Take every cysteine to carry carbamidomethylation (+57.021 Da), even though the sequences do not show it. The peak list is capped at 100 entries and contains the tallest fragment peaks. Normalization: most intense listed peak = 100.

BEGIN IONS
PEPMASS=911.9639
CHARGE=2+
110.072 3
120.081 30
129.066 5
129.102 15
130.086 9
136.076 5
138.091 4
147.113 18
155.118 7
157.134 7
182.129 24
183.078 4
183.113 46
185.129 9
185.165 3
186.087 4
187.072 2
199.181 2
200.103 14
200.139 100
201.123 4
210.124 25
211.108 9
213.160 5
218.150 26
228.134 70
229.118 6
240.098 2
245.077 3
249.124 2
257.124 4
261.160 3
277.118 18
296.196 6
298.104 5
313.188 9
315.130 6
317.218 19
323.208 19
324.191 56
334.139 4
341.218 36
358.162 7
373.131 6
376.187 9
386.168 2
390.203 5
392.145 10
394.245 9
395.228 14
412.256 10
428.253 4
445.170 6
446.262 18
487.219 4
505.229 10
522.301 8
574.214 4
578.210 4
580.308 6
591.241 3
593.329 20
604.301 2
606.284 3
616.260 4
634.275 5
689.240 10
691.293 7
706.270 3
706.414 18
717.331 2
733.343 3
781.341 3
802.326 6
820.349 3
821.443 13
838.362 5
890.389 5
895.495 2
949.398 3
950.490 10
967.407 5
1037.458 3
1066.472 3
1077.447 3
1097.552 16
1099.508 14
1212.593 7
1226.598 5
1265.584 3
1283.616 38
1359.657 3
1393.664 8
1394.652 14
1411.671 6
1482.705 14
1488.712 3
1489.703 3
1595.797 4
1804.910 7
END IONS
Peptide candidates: {"QVLAQGEFEDLFEVAK": "secure, 99%"}
PTMs: none
Monoisotopic mass: 1821.9149 Da
Error: -0.9 ppm
Matched intensity: 79%
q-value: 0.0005
Precursor neutral mass: 1821.913 Da
Peak identities: [(200.139, "a2+"), (228.134, "b2+"), (324.191, "b3-NH3+"), (1283.616, "y11+"), (341.218, "b3+"), (120.081, "immonium F"), (218.150, "y2+"), (210.124, "b2-H2O+"), (593.329, "y5+"), (317.218, "y3+"), (323.208, "b3-H2O+"), (277.118, "internal EF"), (706.414, "y6+"), (446.262, "y4+"), (147.113, "y1+"), (1097.552, "y9+"), (129.102, "y1-H2O+"), (395.228, "b4-NH3+"), (200.103, "internal AQ"), (1482.705, "y13+"), (1394.652, "y12-NH3+"), (1099.508, "b10-H2O+"), (821.443, "y7+"), (950.490, "y8+"), (392.145, "internal FED"), (505.229, "internal FEDL"), (412.256, "b4+"), (211.108, "b2-NH3+"), (376.187, "internal DLF"), (394.245, "b4-H2O+"), (185.129, "internal LA"), (313.188, "internal LAQ"), (130.086, "y1-NH3+"), (1393.664, "y12-H2O+"), (522.301, "b5-H2O+"), (358.162, "internal EDL"), (157.134, "internal LA-CO"), (1212.593, "b11-H2O+"), (315.130, "internal QGE"), (1411.671, "y12+"), (229.118, "internal DL"), (580.308, "b6-NH3+"), (1226.598, "y10+"), (213.160, "internal VL"), (390.203, "internal LFE"), (428.253, "y4-H2O+"), (201.123, "y2-NH3+"), (186.087, "internal QG"), (1595.797, "y14+"), (257.124, "internal AQG"), (334.139, "internal GEF"), (245.077, "internal ED"), (185.165, "internal VL-CO"), (733.343, "y13-NH3++"), (1488.712, "b13-H2O+"), (261.160, "internal LF"), (1359.657, "b12-H2O+"), (187.072, "internal GE"), (386.168, "internal AQGE"), (249.124, "internal EF-CO")]

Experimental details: Organisms in this study: Spodoptera frugiperda and Trichoplusia ni. Sample details: strain: Sf21; material: cells; extract: tryptic peptides, high pH reversed-phase prefractionated; method: MaxQuant Andromeda peak list, HCD FTMS. Protease for the digest: trypsin. Peaks come from MaxQuant's processed lists, in which most multiply charged fragments are given as 1+.